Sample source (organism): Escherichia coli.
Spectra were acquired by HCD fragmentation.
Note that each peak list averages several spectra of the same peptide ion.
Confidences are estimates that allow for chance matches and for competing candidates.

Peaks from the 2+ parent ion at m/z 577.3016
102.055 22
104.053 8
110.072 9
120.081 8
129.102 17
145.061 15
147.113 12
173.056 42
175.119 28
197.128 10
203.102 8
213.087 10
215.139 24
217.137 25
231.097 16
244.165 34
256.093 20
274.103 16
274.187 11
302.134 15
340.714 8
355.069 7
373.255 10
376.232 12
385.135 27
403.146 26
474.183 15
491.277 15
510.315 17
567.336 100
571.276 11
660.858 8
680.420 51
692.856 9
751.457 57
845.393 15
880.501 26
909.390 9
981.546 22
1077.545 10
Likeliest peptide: (carb)-ETEAIGHVVR
Probability: 99%
Modified residues: carbamylation on the N-terminus | Molecular formula: C48H80N16O17 | Monoisotopic mass: 1152.5887 Da | Intensity explained: 75% | Bond coverage: 9 of 9 | Organism: Escherichia coli | Residues whose order the peaks leave open: none
Peak annotations:
102.055 22 E immonium
104.053 8 unassigned
110.072 9 H immonium
120.081 8 unassigned
129.102 17 unassigned
145.061 15 a1
147.113 12 unassigned
173.056 42 b1
175.119 28 y1
197.128 10 unassigned
203.102 8 int. TE-CO
213.087 10 int. TE-H2O
215.139 24 unassigned
217.137 25 unassigned
231.097 16 int. TE
244.165 34 unassigned
256.093 20 b2-H2O
274.103 16 b2
274.187 11 y2
302.134 15 int. TEA
340.714 8 y6++
355.069 7 unassigned
373.255 10 y3
376.232 12 y7++
385.135 27 b3-H2O
403.146 26 b3
474.183 15 b4
491.277 15 y9++
510.315 17 y4
567.336 100 y5
571.276 11 unassigned
660.858 8 unassigned
680.420 51 y6
692.856 9 unassigned
751.457 57 y7
845.393 15 unassigned
880.501 26 y8
909.390 9 unassigned
981.546 22 y9
1077.545 10 unassigned